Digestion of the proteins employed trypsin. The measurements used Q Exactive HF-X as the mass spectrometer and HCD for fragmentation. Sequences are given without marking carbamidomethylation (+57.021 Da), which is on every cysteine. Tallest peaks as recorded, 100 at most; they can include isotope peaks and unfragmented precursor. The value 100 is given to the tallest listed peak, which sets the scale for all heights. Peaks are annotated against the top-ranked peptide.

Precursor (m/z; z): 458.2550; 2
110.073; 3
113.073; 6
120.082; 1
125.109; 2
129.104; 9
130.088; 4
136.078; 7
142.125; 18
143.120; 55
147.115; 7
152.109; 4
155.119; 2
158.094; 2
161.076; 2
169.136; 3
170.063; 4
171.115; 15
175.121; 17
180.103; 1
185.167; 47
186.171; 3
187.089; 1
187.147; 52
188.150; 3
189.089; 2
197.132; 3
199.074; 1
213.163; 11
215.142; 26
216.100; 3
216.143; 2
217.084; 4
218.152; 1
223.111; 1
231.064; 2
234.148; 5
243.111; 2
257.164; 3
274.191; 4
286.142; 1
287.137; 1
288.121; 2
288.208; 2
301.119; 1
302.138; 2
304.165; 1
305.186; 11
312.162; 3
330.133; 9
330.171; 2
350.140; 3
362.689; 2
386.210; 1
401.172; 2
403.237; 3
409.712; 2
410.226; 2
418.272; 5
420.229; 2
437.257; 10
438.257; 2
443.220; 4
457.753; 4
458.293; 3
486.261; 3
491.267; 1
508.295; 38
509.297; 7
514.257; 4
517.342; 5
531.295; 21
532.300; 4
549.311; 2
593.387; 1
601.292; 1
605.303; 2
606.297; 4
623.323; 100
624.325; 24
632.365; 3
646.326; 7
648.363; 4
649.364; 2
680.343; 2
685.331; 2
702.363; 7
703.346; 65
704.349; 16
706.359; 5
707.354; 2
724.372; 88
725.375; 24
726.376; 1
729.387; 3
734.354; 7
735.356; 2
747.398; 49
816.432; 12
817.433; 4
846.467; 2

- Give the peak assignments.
  703.346: y7
185.167: a2
531.295: y5
175.121: y1
704.349: y7 isotope
816.432: y8
213.163: b2
646.326: y6
532.300: y5 isotope
817.433: y8 isotope
186.171: a2 isotope
403.237: y3
685.331: y7-H2O
158.094: y1-NH3
287.137: y2-NH3
304.165: y2
286.142: internal LGN(deam)
386.210: y3-NH3
301.119: internal GN(deam)GA

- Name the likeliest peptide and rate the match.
  VLGN(deam)GAVER
Chance of being right: 0.99
Could also be: -

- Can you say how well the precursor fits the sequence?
  That is an error of +14.5 ppm, since the calculated m/z is 458.2483.